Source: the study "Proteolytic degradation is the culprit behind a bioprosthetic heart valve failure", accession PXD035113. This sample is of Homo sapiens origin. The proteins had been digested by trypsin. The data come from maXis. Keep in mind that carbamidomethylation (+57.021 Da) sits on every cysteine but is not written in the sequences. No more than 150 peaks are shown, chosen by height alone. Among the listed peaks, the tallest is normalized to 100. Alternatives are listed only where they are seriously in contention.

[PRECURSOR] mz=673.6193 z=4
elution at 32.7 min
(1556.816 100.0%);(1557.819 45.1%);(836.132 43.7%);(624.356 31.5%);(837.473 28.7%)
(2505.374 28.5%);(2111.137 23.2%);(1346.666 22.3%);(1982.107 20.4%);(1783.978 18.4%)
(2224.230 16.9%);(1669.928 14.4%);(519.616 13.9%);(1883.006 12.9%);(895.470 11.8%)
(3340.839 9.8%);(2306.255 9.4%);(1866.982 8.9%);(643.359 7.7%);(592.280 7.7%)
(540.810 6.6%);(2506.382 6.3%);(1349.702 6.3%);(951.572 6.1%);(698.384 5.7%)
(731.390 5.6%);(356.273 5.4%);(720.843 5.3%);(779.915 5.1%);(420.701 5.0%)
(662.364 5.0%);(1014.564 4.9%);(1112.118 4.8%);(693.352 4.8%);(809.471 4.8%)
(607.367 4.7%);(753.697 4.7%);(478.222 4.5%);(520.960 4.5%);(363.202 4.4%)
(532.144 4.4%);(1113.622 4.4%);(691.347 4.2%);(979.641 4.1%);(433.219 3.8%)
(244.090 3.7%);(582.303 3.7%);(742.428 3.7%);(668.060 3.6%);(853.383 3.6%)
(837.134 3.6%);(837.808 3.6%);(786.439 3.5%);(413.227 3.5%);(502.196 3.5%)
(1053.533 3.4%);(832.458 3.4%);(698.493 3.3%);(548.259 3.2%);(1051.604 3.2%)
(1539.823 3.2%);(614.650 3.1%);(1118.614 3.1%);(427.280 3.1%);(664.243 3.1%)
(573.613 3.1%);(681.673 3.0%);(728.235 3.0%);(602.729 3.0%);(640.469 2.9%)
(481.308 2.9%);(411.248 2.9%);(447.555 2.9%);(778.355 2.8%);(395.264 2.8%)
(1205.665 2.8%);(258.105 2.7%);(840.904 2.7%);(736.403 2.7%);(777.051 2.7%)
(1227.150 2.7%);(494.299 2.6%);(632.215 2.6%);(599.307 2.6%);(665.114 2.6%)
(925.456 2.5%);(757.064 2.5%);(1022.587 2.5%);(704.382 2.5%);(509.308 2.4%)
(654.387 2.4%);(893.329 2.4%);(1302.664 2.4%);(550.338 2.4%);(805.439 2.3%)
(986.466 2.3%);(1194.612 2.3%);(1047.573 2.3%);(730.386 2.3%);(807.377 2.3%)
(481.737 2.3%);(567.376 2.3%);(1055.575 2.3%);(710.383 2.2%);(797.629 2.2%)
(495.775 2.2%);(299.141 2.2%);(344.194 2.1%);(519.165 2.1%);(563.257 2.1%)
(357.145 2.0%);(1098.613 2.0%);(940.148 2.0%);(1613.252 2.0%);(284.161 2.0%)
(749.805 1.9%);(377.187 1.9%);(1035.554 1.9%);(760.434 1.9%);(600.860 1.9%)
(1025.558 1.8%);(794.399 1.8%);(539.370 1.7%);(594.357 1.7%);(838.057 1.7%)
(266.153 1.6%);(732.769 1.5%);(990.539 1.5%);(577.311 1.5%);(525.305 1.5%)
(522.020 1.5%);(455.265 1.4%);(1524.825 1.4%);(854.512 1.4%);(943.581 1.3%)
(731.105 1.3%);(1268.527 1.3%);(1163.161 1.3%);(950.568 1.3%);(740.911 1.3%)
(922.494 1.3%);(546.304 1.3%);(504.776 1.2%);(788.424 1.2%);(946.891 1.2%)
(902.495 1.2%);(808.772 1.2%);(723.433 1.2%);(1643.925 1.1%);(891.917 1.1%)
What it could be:
1. GQPSVLQVVNLPIVERPVCKDSTR	0.99
Modified residues: only the fixed ones | Chemical formula: C116H199N35O36S | Calculated mass: 2690.4538 Da | Precursor mass error: -2.1 ppm | Cleavages seen: 14 of 23 | Protein match: Prothrombin (F2, P00734) | Location: 518-541 | Organism: Homo sapiens
Peaks accounted for:
* 363.202 = y3
* 478.222 = y4
* 433.219 = y7^2
* 481.737 = y8^2
* 1346.666 = y11
* 730.386 = y12^2
* 1556.816 = y13
* 519.616 = y13^3
* 1669.928 = y14
* 1783.978 = y15
* 1883.006 = y16
* 1982.107 = y17
* 1055.575 = y18^2
* 1112.118 = y19^2
* 836.132 = y22^3
* 710.383 = b7
* 1539.823 = y13-NH3
* 693.352 = b7-NH3
* 1118.614 = b11-NH3
* 1098.613 = b20-H2O^2
* 284.161 = internal PSV
* 525.305 = internal PSVLQ
* 1557.819 = y13 13C